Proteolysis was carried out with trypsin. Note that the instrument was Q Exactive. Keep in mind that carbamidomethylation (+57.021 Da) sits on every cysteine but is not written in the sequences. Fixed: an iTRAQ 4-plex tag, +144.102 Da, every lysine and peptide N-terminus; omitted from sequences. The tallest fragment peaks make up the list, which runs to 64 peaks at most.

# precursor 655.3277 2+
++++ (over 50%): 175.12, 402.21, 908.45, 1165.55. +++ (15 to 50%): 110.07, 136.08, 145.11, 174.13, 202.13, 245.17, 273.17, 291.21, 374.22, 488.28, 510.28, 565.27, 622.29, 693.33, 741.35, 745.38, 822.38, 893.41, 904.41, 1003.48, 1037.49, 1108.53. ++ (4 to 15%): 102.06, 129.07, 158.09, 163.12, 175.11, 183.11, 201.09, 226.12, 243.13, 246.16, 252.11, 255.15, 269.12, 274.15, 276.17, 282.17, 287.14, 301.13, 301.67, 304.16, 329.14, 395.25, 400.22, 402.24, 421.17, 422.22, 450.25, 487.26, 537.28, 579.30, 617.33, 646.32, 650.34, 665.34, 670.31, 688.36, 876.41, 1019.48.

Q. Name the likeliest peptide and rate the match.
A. GAEYGAEALER
Reliability: 99%

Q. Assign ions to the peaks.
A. 175.12 y1; 304.16 y2; 488.28 y4; 617.33 y5; 688.36 y6; 745.38 y7; 908.45 y8; 1037.49 y9; 1108.53 y10; 202.13 b1; 273.17 b2; 402.21 b3; 565.27 b4; 622.29 b5; 693.33 b6; 822.38 b7; 893.41 b8; 158.09 y1-17; 287.14 y2-17; 400.22 y3-17; 1019.48 y9-18; 174.13 a1; 245.17 a2; 374.22 a3; 537.28 a4; 665.34 a6; 646.32 precursor-18^2+; 129.07 GA internal; 201.09 AE internal; 243.13 LE internal; 329.14 GAEA internal; 421.17 AEYG internal; 102.06 E immonium; 136.08 Y immonium; 145.11 whole tag

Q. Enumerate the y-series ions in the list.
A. y1, y2, y4, y5, y6, y7, y8, y9 and y10.

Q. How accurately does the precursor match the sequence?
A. The calculated value is m/z 655.3289, and the resulting error is -1.8 ppm.